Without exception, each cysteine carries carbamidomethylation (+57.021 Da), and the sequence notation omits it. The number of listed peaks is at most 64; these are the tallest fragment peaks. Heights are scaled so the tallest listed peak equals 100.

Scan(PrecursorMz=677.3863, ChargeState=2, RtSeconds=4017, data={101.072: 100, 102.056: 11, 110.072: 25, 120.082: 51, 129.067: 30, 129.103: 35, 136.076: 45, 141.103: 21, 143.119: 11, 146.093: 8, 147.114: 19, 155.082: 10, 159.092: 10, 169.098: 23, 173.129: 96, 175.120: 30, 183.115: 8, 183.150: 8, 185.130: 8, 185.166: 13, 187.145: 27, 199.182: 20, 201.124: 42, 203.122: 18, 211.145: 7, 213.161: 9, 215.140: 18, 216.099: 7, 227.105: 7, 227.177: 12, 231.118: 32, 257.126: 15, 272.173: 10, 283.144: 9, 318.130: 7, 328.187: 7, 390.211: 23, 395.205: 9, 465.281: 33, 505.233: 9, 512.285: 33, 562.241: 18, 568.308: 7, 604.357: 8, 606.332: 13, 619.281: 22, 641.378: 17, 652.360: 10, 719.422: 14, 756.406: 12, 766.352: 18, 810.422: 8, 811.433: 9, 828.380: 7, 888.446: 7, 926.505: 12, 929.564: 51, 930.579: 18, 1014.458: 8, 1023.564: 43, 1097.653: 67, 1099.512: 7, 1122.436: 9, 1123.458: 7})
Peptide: GAQPAPLLCSVLK
Confidence: secure, 99%
Bonds covered: 6 of 12
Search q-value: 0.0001
From protein: Leucine-rich repeat-containing protein 41 (LRRC41, Q15345)
Protein positions: 599-611
Protein's organism: Homo sapiens
Measured neutral mass: 1352.758 Da
Labelled peaks: a2 at 101.07 | b2 at 129.07 | y1-H2O at 129.10 | y1 at 147.11 | b3 at 257.13 | y8++ at 465.28 | y11-H2O++ at 604.36 | y5 at 606.33 | y6 at 719.42 | y8 at 929.56 | y10 at 1097.65
Further peaks fit a co-eluting peptide: MVVPGLDGAQIPR, 2+, precursor 676.88. Ions: y1 at 175.12 | b2 at 231.12 | y2 at 272.17 | y6 at 641.38 | y7 at 756.41 | y9 at 926.51 | y10 at 1023.56

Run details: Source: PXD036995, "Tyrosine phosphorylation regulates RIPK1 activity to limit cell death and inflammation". The material is from Homo sapiens. Conditions of this sample: strain: HEK293T; material: cells; genotype: overexpression of Flag-tagged human RIPK1; treatment: anti-Flag pull-down of Flag-RIPK1; extract: anti-Flag immunoprecipitate, in-gel tryptic digest. For digestion, trypsin was used. These are HCD spectra acquired on Orbitrap Fusion.